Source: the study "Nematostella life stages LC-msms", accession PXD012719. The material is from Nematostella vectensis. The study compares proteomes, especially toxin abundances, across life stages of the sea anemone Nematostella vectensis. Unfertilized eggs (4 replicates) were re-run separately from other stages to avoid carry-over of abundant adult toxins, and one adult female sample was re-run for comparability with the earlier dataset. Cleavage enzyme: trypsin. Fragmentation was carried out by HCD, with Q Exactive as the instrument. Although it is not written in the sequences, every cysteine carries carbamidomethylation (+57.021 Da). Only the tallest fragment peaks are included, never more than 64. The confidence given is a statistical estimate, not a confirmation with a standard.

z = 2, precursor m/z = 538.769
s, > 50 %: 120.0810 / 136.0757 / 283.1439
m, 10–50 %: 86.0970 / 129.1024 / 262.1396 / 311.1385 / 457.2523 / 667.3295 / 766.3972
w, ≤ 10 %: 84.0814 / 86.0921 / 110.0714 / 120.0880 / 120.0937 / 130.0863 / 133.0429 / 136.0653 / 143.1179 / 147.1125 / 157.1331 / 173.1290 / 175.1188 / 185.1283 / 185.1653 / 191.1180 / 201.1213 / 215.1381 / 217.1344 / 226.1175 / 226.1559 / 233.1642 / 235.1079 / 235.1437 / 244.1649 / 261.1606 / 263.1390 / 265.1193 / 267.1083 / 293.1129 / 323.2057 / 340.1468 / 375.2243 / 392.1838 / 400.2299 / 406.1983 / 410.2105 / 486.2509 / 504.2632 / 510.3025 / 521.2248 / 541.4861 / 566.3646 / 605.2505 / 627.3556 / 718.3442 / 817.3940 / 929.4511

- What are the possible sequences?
  FYVYELDK
Confidence: 99%
Alternatives: none close

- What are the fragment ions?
  84.0814: imm. K-NH3
86.0970: imm. L/I
120.0810: imm. F
129.1024: y1-H2O
130.0863: y1-NH3
136.0757: imm. Y
147.1125: y1
235.1437: internal YV-CO
262.1396: y2
263.1390: internal YV
265.1193: internal YE-CO
283.1439: a2
293.1129: internal YE
311.1385: b2
375.2243: y3
392.1838: internal VYE
406.1983: internal YEL
410.2105: b3
486.2509: y4-H2O
504.2632: y4
521.2248: internal YELD
667.3295: y5
766.3972: y6

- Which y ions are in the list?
  y1, y2, y3, y4, y5 and y6.

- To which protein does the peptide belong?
  UMOD/GP2/OIT3-like D8C domain-containing protein (NEMVEDRAFT_v1g242253, A7S1S9), residues 123 to 130; the same sequence is also encoded elsewhere (other genes: 2).

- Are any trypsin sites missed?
  None were missed.